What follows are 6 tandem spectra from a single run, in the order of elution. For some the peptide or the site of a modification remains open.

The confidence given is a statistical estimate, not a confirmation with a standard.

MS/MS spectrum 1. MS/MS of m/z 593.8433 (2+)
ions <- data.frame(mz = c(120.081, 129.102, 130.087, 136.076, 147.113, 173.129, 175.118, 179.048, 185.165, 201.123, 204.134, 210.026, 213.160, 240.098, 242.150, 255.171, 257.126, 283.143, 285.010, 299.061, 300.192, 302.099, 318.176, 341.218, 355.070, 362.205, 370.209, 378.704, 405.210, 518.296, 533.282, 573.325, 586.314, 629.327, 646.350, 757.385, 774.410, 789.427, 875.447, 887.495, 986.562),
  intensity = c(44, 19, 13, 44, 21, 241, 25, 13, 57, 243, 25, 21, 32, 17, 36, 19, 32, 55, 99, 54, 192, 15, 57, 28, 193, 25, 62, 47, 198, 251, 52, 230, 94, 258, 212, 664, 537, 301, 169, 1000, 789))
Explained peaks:
147.11 y1
204.13 y2
318.18 y3
405.21 y4
518.30 y5
646.35 y6
774.41 y7
887.50 y8
986.56 y9
201.12 b2
300.19 b3
129.10 y1-H2O
130.09 y1-NH3
629.33 y6-NH3
757.39 y7-NH3
378.70 y7-H2O²⁺
173.13 a2
185.17 int. IV-CO
213.16 int. IV
242.15 int. IQ
257.13 int. QQ
341.22 int. VIQ
370.21 int. IQQ
Possible peptides:
* SIVIQQLSNGK (near certain)
PTMs: none | Chemical formula: C51H91N15O17 | Calculated mass: 1185.6717 Da | Explained intensity: 77% | Bond coverage: 9 of 10 | Specificity: one end was not made by the enzyme

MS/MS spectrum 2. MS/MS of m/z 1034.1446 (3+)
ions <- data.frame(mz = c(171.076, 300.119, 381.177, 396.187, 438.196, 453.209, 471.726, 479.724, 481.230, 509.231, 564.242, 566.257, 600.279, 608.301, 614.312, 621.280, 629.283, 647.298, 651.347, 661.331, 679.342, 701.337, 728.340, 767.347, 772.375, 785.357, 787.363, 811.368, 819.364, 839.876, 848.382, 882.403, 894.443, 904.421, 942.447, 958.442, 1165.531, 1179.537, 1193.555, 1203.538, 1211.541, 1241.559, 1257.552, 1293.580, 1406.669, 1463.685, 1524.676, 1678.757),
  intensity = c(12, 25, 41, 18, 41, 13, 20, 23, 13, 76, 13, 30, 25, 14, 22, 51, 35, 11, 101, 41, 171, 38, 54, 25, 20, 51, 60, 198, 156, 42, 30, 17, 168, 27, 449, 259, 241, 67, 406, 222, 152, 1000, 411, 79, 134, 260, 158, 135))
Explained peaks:
614.31 y6
701.34 y7
772.38 y8
942.45 y10
471.73 y10²⁺
1241.56 y13
621.28 y13²⁺
1524.68 y16
811.37 y17²⁺
1678.76 y18
839.88 y18²⁺
1211.54 y25²⁺
608.30 b7
679.34 b8
661.33 b8-H2O
651.35 a8
171.08 int. P[Oxidation]G
300.12 int. GEP[Oxidation]
381.18 int. P[Oxidation]GPP[Oxidation]
438.20 int. P[Oxidation]GPP[Oxidation]G
Possible peptides:
* GLP[Oxidation]GPP[Oxidation]GAP[Oxidation]GP[Oxidation]QGFQGPPGEP[Oxidation]GEP[Oxidation]GASGPMGPR (long shot)

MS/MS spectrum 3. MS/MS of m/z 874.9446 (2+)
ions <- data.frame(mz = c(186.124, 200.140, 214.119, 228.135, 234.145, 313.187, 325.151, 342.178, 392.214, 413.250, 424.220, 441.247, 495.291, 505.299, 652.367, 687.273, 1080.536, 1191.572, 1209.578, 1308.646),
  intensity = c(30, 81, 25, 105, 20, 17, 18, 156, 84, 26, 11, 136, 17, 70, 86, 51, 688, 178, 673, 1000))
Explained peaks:
234.15 y2
392.21 y4
505.30 y5
652.37 y6
1080.54 y10
1209.58 y11
1308.65 y12
228.14 b2
342.18 b3
441.25 b4
1191.57 y11-H2O
325.15 b3-NH3
424.22 b4-NH3
200.14 a2
413.25 a4
186.12 int. NV-CO
214.12 int. NV
313.19 int. NVV
Possible peptides:
* NINVVEGNEQFISASK (near certain)
PTMs: none | Chemical formula: C75H121N21O27 | Calculated mass: 1747.8741 Da | Explained intensity: 98% | Bond coverage: 9 of 15 | Specificity: one end was not made by the enzyme

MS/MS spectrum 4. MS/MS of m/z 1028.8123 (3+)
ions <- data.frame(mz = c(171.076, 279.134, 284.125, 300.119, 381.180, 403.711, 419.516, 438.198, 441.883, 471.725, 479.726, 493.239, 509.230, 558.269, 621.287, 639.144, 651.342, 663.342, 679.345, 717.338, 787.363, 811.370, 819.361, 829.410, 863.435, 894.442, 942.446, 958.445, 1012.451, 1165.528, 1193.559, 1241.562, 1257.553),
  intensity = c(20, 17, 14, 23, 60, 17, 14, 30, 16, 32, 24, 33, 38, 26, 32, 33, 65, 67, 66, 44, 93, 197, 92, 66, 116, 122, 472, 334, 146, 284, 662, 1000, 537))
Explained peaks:
717.34 y7
942.45 y10
471.73 y10²⁺
1241.56 y13
621.29 y13²⁺
811.37 y17²⁺
679.35 b8
284.13 int. PGE
300.12 int. GEP[Oxidation]
381.18 int. P[Oxidation]GPP[Oxidation]
438.20 int. P[Oxidation]GPP[Oxidation]G
558.27 int. PQGFQ
Possible peptides:
* GLP[Oxidation]GPP[Oxidation]GAP[Oxidation]GPQGFQGPPGEP[Oxidation]GEPGASGPM[Oxidation]GPR (long shot)
* GLP[Oxidation]GPPGAP[Oxidation]GPQGFQGPP[Oxidation]GEP[Oxidation]GEPGASGPM[Oxidation]GPR (long shot)
The peaks do not settle the modification site.

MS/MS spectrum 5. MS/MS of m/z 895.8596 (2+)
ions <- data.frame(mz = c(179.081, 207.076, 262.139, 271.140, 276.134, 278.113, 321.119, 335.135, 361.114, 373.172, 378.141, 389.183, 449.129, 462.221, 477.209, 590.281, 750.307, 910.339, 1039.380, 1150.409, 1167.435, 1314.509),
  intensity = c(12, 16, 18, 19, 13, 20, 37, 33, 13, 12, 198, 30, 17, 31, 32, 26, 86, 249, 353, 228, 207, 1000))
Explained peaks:
262.14 y2
462.22 y4
590.28 y5
750.31 y6
910.34 y7
1039.38 y8
1167.44 y9
1314.51 y10
207.08 b1
321.12 b2
378.14 b3
477.21 b4
373.17 y3-H2O
1150.41 y9-NH3
361.11 b3-NH3
179.08 a1
271.14 int. NGV
276.13 int. FQ
449.13 int. C[Carbamidomethyl]C[Carbamidomethyl]Q
Possible peptides:
* [Carbamyl]-YNGVFQEC[Carbamidomethyl]C[Carbamidomethyl]QAEDK (very likely)
PTMs: carbamylation on the N-terminus, carbamidomethylation on C8 and carbamidomethylation on C9 | Chemical formula: C73H107N21O28S2 | Calculated mass: 1789.7036 Da | Explained intensity: 97% | Bond coverage: 11 of 13

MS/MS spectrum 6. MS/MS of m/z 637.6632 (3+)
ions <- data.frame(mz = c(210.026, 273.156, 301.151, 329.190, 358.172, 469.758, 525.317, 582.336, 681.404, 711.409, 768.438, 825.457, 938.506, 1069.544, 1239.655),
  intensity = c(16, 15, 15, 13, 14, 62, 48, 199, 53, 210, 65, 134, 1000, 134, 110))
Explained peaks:
329.19 y3
525.32 y5
582.34 y6
681.40 y7
768.44 y8
825.46 y9
938.51 y10
469.76 y10²⁺
1069.54 y11
1239.66 y13
301.15 b3
358.17 b4
273.16 a3
Possible peptides:
* [Carbamyl]-SGLGSQVGLMP[Oxidation]GSVGPVGPR (very likely)
PTMs: carbamylation on the N-terminus and oxidation on P11 | Chemical formula: C80H135N25O27S | Calculated mass: 1909.9680 Da | Explained intensity: 89% | Bond coverage: 11 of 19

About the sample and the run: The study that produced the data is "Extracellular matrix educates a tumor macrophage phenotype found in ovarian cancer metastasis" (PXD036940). This one is from Homo sapiens. Decellularized tissue sections; ECM enriched, solubilized in 8 M urea, reduced, alkylated, Lys-C and trypsin digested; label-free nanoUPLC-MS/MS (Orbitrap), Mascot search. The sample: clinical group: ovarian cancer metastasis; extract: ECM enrichment, urea solubilization, trypsin digest. Enzymatic digestion was performed using trypsin. Instrument for these spectra: Q Exactive.